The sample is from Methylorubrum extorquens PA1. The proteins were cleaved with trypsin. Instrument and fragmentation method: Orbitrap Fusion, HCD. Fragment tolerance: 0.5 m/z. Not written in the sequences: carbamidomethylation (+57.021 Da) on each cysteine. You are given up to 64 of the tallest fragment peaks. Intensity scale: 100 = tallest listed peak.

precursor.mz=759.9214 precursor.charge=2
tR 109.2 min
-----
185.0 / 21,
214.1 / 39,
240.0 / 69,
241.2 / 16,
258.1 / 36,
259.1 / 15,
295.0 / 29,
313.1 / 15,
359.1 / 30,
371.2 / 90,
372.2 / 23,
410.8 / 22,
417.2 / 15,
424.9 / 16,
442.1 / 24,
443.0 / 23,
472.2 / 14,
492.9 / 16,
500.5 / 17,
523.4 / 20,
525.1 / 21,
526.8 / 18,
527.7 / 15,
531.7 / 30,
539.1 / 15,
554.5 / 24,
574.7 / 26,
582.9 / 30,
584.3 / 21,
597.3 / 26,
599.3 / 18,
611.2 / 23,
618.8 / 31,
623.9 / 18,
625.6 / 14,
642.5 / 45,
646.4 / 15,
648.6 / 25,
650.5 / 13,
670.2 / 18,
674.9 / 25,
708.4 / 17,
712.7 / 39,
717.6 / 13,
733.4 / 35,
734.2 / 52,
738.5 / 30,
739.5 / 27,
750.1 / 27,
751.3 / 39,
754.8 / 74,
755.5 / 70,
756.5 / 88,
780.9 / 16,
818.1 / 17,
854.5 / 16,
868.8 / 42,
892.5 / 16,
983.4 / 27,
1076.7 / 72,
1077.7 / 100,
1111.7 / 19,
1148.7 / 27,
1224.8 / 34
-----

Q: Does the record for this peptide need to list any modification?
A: Yes, as follows: oxidation on M2.

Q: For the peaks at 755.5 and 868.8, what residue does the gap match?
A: A gap of 113.3 fits leucine or isoleucine (L/I), residue mass 113.1.

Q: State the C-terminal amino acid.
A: R = arginine.

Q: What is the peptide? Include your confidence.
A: FM[+15.9949]LQDLLGLLSPR (firm)

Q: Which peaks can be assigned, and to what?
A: 295.0 [b2]; 359.1 [y3]; 472.2 [y4]; 642.5 [y6]; 738.5 [y7-NH3]; 751.3 [precursor-H2O^2]; 755.5 [y7]; 868.8 [y8]; 983.4 [y9]; 1111.7 [y10]; 1224.8 [y11]